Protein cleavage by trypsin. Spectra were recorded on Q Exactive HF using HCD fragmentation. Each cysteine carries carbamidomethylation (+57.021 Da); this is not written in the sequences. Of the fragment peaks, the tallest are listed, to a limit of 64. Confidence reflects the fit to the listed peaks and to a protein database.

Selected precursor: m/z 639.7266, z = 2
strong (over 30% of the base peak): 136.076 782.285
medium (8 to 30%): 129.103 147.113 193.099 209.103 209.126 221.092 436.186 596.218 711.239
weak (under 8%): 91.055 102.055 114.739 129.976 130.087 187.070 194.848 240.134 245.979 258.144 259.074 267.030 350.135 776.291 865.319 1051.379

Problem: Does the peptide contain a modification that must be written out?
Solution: Yes. Modification list: oxidation on M4.

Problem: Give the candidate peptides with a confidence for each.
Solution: YGEM(ox)ADCCEK, probability 0.99

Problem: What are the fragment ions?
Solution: {"Imm-Y": 136.076, "y6": 782.285, "b2": 221.092, "y1-H2O": 129.103, "y4": 596.218, "y5": 711.239, "y3": 436.186, "a2": 193.099, "y1": 147.113, "y7-CH4SO": 865.319, "Imm-E": 102.055, "y9-CH4SO": 1051.379, "y1-NH3": 130.087, "b3": 350.135, "GE internal": 187.070, "y2-H2O": 258.144}